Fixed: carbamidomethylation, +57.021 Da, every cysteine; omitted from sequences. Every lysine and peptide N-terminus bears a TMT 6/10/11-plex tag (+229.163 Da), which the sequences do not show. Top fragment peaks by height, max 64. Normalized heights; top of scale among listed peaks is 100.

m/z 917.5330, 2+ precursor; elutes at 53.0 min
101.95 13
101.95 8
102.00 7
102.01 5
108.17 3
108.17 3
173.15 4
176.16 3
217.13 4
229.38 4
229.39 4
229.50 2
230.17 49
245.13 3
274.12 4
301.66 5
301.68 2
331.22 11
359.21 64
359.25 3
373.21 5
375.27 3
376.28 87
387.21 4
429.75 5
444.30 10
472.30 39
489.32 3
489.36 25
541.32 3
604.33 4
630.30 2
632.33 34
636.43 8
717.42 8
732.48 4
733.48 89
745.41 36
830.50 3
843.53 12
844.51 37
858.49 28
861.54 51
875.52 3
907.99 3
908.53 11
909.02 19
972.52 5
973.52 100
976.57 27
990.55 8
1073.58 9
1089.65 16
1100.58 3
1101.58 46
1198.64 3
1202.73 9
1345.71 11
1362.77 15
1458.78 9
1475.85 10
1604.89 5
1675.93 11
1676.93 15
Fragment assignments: 376.28 -> y_1 +K | 489.36 -> y_2 +I | 636.43 -> y_3 +F | 733.48 -> y_4 +P | 861.54 -> y_5 +Q | 976.57 -> y_6 +D | 1089.65 -> y_7 +L | 1202.73 -> y_8 +L | 1362.77 -> y_9 +C | 1475.85 -> y_10 +I | 359.21 -> b_1 +E | 472.30 -> b_2 +I | 632.33 -> b_3 +C | 745.41 -> b_4 +L | 858.49 -> b_5 +L | 973.52 -> b_6 +D | 1101.58 -> b_7 +Q | 1198.64 -> b_8 +P | 1345.71 -> b_9 +F | 1458.78 -> b_10 +I | 359.25 -> y_1-NH3 | 844.51 -> y_5-NH3 | 331.22 -> a_1 | 444.30 -> a_2 | 604.33 -> a_3 | 717.42 -> a_4 | 830.50 -> a_5 | 1073.58 -> a_7 | 908.53 -> prec-H2O 2+ | 909.02 -> prec-NH3 2+ | 217.13 -> internal PF-CO | 245.13 -> internal PF | 274.12 -> internal IC | 387.21 -> internal ICL | 230.17 -> intact tag
Best hit: EICLLDQPFIK
Reliability: secure, 99%
Alternative assignments: none in contention
Modifications: only the fixed ones | Molecular formula: C79[13C]8H142N16[15N]2O22S | Share of listed intensity explained: 85% | Bond coverage: 10 of 10 | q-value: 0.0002 | Protein: Elongation factor Ts (tsf, A0A6P1ZKE4) | Neutral mass: 1833.051 Da | Residues the ladder does not order: none

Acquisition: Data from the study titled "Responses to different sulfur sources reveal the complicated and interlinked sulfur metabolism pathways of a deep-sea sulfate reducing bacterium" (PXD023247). The biological material was derived from Oceanidesulfovibrio marinus. Cleavage enzyme: trypsin. Acquisition: HCD on Q Exactive Plus.